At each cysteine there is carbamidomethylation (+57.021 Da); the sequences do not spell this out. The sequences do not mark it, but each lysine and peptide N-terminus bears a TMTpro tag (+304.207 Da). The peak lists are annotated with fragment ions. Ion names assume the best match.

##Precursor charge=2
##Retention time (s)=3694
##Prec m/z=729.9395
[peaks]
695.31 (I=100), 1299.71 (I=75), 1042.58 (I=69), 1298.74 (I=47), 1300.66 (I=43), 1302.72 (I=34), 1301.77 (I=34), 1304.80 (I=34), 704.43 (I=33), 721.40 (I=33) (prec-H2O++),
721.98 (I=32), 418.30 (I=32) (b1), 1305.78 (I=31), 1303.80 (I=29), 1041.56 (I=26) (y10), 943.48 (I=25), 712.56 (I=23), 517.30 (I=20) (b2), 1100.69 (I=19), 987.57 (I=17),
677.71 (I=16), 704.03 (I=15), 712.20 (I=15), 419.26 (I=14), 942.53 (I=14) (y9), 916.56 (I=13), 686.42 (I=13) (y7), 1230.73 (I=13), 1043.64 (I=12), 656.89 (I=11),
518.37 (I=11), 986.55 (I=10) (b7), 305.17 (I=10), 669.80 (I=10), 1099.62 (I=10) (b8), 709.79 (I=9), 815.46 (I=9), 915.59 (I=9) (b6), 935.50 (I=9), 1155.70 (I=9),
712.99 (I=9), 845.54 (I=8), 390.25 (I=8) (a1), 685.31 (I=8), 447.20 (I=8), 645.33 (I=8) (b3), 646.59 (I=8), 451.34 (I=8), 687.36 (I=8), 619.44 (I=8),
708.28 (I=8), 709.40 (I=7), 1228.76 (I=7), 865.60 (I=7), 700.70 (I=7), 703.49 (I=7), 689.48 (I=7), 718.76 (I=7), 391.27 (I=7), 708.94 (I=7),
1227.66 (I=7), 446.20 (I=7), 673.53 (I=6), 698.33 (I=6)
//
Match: IVQQAAAIGQR [0.90]
Modifications: only the fixed ones | Precursor mass error: +0.4 ppm | Protein match: Uncharacterized protein (KY5_5270c, A0A291QFF4) | Measured neutral mass: 1457.864 Da | Order taken from the database: G9-R11

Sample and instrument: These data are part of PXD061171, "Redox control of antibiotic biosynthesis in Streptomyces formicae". Sample source (organism): Streptomyces formicae. Protein digestion was performed with trypsin. Acquired on Orbitrap Eclipse with CID. Low-resolution MS/MS; allow 0.5 m/z on fragment masses.